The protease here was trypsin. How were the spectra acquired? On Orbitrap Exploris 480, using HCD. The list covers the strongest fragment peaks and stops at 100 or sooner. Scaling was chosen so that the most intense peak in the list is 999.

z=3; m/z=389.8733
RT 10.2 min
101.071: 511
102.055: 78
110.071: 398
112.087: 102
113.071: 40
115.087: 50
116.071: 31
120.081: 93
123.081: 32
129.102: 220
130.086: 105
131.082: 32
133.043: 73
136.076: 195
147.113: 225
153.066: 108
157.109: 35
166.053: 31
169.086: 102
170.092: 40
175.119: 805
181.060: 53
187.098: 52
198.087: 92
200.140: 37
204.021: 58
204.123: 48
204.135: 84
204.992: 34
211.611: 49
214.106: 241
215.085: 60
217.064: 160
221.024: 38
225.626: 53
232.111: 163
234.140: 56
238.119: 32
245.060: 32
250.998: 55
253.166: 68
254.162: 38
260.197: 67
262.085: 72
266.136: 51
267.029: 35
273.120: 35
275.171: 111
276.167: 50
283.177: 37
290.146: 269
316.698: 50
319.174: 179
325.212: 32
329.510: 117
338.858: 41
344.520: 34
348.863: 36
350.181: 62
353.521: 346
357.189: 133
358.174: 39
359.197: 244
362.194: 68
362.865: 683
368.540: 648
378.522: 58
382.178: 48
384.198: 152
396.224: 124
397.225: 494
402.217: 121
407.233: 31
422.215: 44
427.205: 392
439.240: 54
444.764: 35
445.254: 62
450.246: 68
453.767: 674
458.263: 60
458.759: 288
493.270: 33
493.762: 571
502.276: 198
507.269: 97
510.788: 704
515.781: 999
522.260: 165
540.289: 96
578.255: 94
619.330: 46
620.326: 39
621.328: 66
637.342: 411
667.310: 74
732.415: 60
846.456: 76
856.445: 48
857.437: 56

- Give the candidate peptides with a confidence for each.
  M[Oxidation]NIRPLHDR (confidence 99%)

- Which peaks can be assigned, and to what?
  y(1) 175.119, y(8)^2+ 510.788, y(7)^2+ 453.767, prec-CH4SO^3+ 368.540, y(6)^2+ 397.225, y(5) 637.342, Imm-H 110.071, y(3) 427.205, y(2) 290.146, y(3)^2+ 214.106, y(8)-NH3^2+ 502.276, y(5)^2+ 319.174, prec-NH3^3+ 384.198, Imm-R-NH3 112.087, y(4) 540.289, b(2)-CH4SO 198.087, b(2) 262.085, y(7)-NH3^2+ 445.254, b(4)^2+ 266.136, y(5)-H2O 619.330, y(7)-H2O^2+ 444.764, y(2)-NH3 273.120, y(1)-H2O 157.109, b(2)-NH3 245.060

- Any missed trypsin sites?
  Count: 0.

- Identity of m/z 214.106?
  m/z 214.106 is y(3)^2+: the last 3 residues (HDR), charge 2+.